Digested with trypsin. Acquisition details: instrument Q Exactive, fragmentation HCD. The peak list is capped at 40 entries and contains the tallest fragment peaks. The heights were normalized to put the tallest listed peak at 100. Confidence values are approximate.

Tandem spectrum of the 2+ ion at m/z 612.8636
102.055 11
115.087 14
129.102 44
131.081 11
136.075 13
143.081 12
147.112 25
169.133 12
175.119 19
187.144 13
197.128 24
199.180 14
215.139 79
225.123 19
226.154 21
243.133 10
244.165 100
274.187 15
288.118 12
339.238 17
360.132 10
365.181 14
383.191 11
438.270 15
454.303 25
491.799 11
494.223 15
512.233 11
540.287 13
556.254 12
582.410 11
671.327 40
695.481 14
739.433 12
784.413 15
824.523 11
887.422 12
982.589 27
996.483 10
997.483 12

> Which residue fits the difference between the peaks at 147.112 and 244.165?
A residue mass of 97.053, that of proline (P), matches the observed gap of 97.053.

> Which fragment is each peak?
147.11 (y1 +K), 244.17 (y2 +P), 454.30 (y4 +PI), 695.48 (y6 +IK), 824.52 (y7 +E), 982.59 (y9 +GT), 491.80 (y9^2), 243.13 (b2 +EL), 129.10 (y1-H2O), 226.15 (y2-H2O), 339.24 (y3-H2O), 225.12 (b2-H2O), 383.19 (b4-H2O), 512.23 (b5-H2O), 102.06 (a1), 215.14 (a2), 288.12 (internal-GTE)

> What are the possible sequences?
ELGTEIKPIPK 99%